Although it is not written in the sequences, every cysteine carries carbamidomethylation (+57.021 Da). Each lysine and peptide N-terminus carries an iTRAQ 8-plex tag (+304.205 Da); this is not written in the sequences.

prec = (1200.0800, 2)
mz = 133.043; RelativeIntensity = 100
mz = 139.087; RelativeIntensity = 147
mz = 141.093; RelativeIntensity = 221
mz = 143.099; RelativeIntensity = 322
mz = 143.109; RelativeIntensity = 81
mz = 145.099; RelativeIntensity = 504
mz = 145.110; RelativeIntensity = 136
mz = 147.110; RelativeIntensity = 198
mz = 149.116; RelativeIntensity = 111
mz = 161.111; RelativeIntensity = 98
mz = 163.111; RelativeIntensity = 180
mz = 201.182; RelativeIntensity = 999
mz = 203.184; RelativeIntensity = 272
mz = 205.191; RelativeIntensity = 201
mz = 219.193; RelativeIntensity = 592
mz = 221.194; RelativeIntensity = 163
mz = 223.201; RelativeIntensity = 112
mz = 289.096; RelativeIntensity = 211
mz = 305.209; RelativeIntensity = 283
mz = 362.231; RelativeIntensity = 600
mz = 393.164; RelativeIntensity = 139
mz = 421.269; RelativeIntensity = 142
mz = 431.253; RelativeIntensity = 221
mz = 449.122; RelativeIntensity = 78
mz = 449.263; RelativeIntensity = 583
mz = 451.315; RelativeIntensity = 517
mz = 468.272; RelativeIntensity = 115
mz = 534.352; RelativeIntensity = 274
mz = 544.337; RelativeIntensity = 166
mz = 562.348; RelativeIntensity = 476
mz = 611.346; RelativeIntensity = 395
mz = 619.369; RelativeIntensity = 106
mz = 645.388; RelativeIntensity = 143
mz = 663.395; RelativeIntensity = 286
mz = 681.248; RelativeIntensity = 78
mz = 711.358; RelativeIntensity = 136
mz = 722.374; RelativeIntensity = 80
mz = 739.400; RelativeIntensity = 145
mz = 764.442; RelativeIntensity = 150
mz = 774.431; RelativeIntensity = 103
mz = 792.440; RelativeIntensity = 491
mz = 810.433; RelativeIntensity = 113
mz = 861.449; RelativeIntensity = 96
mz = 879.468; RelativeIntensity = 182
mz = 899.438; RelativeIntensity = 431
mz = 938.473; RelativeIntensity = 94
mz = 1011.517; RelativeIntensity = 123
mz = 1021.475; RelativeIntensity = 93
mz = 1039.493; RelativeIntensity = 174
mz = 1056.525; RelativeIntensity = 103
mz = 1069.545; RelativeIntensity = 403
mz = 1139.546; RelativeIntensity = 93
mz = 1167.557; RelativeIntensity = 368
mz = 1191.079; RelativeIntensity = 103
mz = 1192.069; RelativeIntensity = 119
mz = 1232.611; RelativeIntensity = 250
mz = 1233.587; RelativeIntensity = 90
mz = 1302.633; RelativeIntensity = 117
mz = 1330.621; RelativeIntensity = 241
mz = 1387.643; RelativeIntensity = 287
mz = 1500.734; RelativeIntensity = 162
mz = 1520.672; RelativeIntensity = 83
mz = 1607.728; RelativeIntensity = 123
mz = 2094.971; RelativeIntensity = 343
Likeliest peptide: GSLTESCQYGICQCK, probability 99%
Monoisotopic mass: 2398.1541 Da; Precursor mass error: -3.6 ppm; Explained intensity: 58%; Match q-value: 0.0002; Protein match: Putative basement membrane-specific heparan sulfate proteoglycan core protein isoform X11 (C7M84_005268, A0A3R7SUV3); Location: 294-308; Protein's organism: Penaeus vannamei; Order not fixed by the main ion series: none
Marked peaks:
- 362.231: b1
- 449.263: b2
- 451.315: y1
- 792.440: b5
- 562.348: b3
- 899.438: y4
- 1069.545: y6
- 611.346: y2
- 1167.557: b8
- 1387.643: b10
- 663.395: b4
- 305.209: tag ion
- 534.352: a3
- 1232.611: y7
- 1330.621: b9
- 431.253: b2-H2O
- 289.096: internal-CQ
- 879.468: b6
- 1039.493: b7
- 544.337: b3-H2O
- 1500.734: b11
- 764.442: a5
- 739.400: y3
- 645.388: b4-H2O
- 421.269: a2
- 1607.728: y10
- 1191.079: parent-H2O 2+
- 774.431: b5-H2O
- 133.043: immonium C(cam)
- 861.449: b6-H2O
- 1021.475: b7-H2O
- 1520.672: y9
- 722.374: y3-NH3
- 449.122: internal-CQC

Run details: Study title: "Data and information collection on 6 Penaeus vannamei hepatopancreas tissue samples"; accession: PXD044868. The specimen is from Penaeus vannamei. Digest: trypsin. Instrument for these spectra: Q Exactive HF.